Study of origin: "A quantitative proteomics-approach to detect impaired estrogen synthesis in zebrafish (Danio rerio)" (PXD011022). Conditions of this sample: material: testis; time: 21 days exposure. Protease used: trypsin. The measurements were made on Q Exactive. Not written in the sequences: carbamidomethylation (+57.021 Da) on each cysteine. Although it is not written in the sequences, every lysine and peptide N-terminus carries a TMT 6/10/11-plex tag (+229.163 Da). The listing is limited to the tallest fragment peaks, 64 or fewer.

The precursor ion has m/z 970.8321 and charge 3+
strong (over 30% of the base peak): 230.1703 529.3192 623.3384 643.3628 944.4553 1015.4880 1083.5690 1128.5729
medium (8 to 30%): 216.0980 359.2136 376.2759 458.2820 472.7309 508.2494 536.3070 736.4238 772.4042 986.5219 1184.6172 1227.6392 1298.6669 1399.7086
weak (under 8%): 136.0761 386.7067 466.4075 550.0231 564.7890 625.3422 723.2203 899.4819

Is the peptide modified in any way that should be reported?
No.

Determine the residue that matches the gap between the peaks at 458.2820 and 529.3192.
Observed 71.0372, residue mass 71.0371, matched to alanine (A).

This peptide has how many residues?
It contains 24 residues.

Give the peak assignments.
ion	m/z
y1	376.28
y2	536.31
y3	623.34
y4	736.42
y5	899.48
y6	986.52
y7	1083.57
y8	1184.62
y10	1399.71
b1	359.21
b2	458.28
b3	529.32
b4	643.36
b5	772.40
b7	944.46
b8	1015.49
b9	1128.57
b10	1227.64
internal SQ	216.10
Imm-Y	136.08
cleaved tag	230.17

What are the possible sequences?
EVANEGDALVAGGVSQTPSYLSCK
Confidence: very strong